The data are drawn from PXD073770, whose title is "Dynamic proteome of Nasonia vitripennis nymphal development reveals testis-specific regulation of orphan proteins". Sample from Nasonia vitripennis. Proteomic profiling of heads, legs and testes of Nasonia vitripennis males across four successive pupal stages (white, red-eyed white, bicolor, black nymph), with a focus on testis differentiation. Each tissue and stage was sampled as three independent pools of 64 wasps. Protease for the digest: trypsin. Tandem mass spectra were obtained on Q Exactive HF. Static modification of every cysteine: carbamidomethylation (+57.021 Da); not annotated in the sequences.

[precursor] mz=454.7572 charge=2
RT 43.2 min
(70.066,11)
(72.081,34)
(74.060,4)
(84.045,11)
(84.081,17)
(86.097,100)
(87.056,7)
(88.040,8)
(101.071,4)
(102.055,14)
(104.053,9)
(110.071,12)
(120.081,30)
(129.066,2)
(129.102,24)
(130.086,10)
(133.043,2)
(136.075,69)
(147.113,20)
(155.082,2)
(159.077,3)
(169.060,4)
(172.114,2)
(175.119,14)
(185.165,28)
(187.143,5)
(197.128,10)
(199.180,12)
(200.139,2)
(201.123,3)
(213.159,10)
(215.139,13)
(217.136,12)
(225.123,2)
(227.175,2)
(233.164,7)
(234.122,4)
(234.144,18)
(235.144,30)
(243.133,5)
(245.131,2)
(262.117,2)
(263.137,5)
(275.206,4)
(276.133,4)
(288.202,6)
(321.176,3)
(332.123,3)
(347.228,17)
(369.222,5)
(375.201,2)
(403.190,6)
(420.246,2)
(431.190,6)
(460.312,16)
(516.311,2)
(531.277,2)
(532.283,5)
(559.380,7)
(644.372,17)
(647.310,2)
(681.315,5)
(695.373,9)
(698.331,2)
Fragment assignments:
m/z 86.097: imm(L/I)
m/z 136.075: imm(Y)
m/z 72.081: imm(V)
m/z 235.144: int. YV-28
m/z 185.165: int. VI-28
m/z 129.102: y1-18
m/z 147.113: y1
m/z 234.144: y2
m/z 347.228: y3
m/z 84.081: imm(K-17)
m/z 460.312: y4
m/z 102.055: a1
m/z 199.180: int. IL-28
m/z 84.045: imm(E-18)
m/z 130.086: y1-17
m/z 213.159: int. VI
m/z 559.380: y5
m/z 431.190: b4-18
m/z 263.137: int. YV
m/z 169.060: b2-18
m/z 332.123: b3-18
m/z 201.123: int. LS
m/z 159.077: a2
m/z 227.175: int. IL
Proposed peptides:
1) EGYVILSK 0.99
Elemental formula: C42H69N9O13; Monoisotopic mass: 907.5015 Da; Error: -1.8 ppm; Explained intensity: 65%; Backbone bonds with an ion: 5 of 7; From protein: Laminin subunit alpha (A0A7M7Q8R6); Protein's organism: Nasonia vitripennis; Precursor neutral mass: 907.500 Da